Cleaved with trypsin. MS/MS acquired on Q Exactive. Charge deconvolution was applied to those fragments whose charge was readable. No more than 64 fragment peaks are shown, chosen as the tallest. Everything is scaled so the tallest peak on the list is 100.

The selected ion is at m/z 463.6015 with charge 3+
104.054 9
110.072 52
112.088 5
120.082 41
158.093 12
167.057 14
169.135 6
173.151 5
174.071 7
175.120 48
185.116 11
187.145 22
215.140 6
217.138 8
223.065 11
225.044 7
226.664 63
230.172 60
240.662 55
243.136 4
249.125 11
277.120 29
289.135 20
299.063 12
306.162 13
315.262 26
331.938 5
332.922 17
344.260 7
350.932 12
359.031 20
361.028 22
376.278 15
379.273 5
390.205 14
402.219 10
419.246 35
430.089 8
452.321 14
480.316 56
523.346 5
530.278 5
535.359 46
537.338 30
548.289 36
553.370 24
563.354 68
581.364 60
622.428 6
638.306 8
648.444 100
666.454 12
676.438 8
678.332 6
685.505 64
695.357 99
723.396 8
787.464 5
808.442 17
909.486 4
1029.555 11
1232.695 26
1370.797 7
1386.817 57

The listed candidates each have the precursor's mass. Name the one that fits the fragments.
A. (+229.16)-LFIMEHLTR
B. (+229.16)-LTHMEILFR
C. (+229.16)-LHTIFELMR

(+229.16)-LHTIFELMR, listed as C. Matched b and y ion counts: 1 for A, 3 for B and 10 for C.

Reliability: 0.99
Ions assigned:
695.357  y5
563.354  b3-H2O
230.172  whole tag
581.364  b3
480.316  b2
240.662  b2²⁺
110.072  imm(H)
175.120  y1
120.082  imm(F)
548.289  y4
419.246  y3
277.120  internal-FE
315.262  a1
553.370  a3
187.145  internal-TI-CO
289.135  y2-NH3
808.442  y6
390.205  internal-IFE
452.321  a2
306.162  y2
158.093  y1-NH3
249.125  internal-FE-CO
402.219  y3-NH3
104.054  imm(M)
676.438  b4-H2O
215.140  internal-TI
678.332  y5-NH3
112.088  imm(R-NH3)
530.278  y4-H2O
243.136  internal-EL
909.486  y7